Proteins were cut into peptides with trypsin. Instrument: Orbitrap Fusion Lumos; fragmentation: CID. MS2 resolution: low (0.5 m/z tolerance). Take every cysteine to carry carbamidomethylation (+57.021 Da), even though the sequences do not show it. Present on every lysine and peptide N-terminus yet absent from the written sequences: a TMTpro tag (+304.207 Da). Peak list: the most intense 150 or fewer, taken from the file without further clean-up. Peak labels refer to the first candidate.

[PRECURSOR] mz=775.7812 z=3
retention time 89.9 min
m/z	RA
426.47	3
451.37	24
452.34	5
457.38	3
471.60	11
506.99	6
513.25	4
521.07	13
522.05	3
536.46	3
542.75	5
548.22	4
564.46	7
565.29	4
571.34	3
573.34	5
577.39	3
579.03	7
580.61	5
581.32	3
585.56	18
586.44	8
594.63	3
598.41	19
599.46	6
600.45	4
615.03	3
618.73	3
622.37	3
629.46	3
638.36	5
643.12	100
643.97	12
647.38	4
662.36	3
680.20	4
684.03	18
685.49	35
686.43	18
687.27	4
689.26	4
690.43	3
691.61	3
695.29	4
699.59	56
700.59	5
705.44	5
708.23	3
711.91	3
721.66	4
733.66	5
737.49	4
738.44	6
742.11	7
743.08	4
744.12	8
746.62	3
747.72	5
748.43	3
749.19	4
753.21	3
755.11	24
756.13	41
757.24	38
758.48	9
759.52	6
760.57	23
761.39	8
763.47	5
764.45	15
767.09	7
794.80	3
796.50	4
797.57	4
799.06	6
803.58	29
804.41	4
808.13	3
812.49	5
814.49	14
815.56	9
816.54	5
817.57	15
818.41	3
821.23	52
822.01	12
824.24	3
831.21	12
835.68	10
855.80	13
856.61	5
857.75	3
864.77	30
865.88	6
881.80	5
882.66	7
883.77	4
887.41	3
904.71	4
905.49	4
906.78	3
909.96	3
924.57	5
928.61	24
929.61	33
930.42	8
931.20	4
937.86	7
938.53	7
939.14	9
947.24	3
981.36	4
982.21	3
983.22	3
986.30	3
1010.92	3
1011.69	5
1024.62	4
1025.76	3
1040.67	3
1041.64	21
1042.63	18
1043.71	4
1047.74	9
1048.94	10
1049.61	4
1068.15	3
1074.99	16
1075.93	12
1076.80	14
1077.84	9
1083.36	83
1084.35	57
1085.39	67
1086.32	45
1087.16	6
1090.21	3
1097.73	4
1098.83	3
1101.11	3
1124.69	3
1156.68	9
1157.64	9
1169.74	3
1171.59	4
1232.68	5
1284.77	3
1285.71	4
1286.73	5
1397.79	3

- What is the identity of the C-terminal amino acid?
  Lysine, symbol K.

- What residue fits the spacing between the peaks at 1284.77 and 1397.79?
  The gap comes to 113.02. The residue that fits is leucine or isoleucine (L/I), residue mass 113.08.

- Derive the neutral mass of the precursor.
  2324.322 Da [(m/z − 1.00728) × 3].

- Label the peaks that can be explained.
  451.37 y1+
452.34 y1+ M+1
471.60 b3++
521.07 b4++
585.56 b5++
598.41 y2+
599.46 y2+ M+1
643.12 b6++
684.03 y9-H2O++
685.49 y3+
686.43 y3+ M+1
699.59 b7++
737.49 b1+
796.50 y4-H2O+
814.49 y4+
815.56 y4+ M+1
821.23 b9++
864.77 b10++
928.61 y5+
1040.67 b4+
1041.64 y6+
1042.63 y6+ M+1
1156.68 y7+
1169.74 b5+
1284.77 b6+
1285.71 y8+
1397.79 b7+

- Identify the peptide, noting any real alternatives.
  KGFVEDLNESFK
ID confidence: high, 99%

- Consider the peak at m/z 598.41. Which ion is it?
  The peak at m/z 598.41 is y2+: the last 2 residues (FK), charge 1+.

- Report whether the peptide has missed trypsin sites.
  Count: 1. Location: after K1.